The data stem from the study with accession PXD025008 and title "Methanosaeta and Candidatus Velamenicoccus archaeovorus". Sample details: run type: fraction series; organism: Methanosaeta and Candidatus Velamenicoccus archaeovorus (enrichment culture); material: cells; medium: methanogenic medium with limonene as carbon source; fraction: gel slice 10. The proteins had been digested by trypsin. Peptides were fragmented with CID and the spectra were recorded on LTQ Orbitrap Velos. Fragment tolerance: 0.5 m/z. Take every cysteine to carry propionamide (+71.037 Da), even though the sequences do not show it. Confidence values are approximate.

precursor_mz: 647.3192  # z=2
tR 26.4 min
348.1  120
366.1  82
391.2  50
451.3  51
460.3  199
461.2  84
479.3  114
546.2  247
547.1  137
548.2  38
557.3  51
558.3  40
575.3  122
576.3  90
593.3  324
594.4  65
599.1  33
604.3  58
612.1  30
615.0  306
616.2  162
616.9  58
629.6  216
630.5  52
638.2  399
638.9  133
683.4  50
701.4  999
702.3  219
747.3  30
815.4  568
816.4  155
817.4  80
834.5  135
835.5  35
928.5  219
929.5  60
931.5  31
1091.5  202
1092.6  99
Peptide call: TTYLNPGSPTDK (almost certain, 99%)
Elemental formula: C56H88N14O21; Precursor mass error: -0.8 ppm; Cleavages seen: 8 of 11; Order not shown by the fragments: T10-K12
Fragment annotation: 348.1 b3-H2O; 366.1 b3; 451.3 a4; 460.3 y4; 479.3 b4; 546.2 y10++; 575.3 b5-H2O; 593.3 b5; 594.4 b5 isotope; 604.3 y6; 638.2 precursor-H2O++; 683.4 y7-H2O; 701.4 y7; 702.3 y7 isotope; 747.3 b7; 815.4 y8; 834.5 b8; 835.5 b8 isotope; 928.5 y9; 929.5 y9 isotope; 931.5 b9; 1091.5 y10; 1092.6 y10 isotope